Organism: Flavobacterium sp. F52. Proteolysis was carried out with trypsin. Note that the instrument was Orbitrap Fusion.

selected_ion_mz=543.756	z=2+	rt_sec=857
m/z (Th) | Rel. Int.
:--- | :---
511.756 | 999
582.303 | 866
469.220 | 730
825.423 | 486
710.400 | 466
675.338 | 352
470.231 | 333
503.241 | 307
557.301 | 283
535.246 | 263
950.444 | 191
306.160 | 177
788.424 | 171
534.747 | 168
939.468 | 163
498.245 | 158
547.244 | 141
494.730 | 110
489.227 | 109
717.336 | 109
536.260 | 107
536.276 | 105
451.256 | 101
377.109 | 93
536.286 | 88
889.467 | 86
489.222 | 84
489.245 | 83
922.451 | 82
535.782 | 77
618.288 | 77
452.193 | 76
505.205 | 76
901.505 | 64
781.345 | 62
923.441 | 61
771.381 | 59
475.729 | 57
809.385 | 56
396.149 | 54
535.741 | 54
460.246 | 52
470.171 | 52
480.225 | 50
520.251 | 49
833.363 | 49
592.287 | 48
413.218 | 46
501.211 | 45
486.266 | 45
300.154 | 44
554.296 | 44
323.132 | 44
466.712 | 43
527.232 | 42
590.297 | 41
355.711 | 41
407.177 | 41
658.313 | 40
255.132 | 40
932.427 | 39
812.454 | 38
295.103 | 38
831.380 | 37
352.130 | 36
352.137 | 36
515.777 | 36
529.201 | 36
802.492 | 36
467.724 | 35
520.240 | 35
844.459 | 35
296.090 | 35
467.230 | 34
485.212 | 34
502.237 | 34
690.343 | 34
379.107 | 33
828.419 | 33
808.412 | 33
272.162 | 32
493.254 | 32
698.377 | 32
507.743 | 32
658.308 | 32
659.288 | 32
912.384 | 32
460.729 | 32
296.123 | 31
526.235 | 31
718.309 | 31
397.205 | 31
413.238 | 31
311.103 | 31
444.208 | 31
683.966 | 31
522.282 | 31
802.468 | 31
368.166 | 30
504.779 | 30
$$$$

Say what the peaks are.
306.160 y_2; 469.220 y_3; 582.303 y_4; 710.400 y_5; 355.711 y_5^2; 825.423 y_6; 413.218 y_6^2; 939.468 y_7; 470.231 y_7^2; 377.109 b_3; 505.205 b_4; 618.288 b_5; 781.345 b_6; 912.384 b_7; 452.193 y_3-NH3; 808.412 y_6-NH3; 922.451 y_7-NH3; 590.297 a_5; 511.756 precursor-CH4SO^2; 534.747 precursor-H2O^2; 535.246 precursor-NH3^2; 536.286 int(KIYM)

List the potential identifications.
M[+15.9949]NDKIYMR
Match confidence: almost certain, 99%

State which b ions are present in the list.
b3, b4, b5, b6 and b7.